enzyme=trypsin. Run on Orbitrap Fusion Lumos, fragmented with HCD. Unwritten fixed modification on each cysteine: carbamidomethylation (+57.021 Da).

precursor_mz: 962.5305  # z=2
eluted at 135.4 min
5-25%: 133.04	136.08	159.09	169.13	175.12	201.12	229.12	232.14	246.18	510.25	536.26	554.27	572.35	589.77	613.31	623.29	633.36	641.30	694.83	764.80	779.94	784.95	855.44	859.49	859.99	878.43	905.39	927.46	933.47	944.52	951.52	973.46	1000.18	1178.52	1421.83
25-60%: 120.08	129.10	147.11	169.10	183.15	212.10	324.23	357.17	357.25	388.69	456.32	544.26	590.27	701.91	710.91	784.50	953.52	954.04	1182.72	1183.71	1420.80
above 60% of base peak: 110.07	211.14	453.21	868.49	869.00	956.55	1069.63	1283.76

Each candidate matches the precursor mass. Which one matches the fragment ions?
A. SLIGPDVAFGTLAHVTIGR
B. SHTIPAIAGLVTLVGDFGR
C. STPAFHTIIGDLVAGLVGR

Answer: C

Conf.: 0.99
Fragment matches:
175.12,y1+
232.14,y2+
572.35,y6+
784.50,y8+
956.55,y10+
1069.63,y11+
1182.72,y12+
1283.76,y13+
1420.80,y14+
710.91,y14++
868.49,y17++
357.17,b4+
641.30,b6+
855.44,b8+
701.91,y14-H2O++
859.49,y17-H2O++
859.99,y17-NH3++
623.29,b6-H2O+
613.31,a6+
953.52,p-H2O++
954.04,p-NH3++
169.10,internal-PA
201.12,internal-DL-CO
229.12,internal-DL
554.27,internal-PAFHT
110.07,immonium H
120.08,immonium F
869.00,y17++ 13C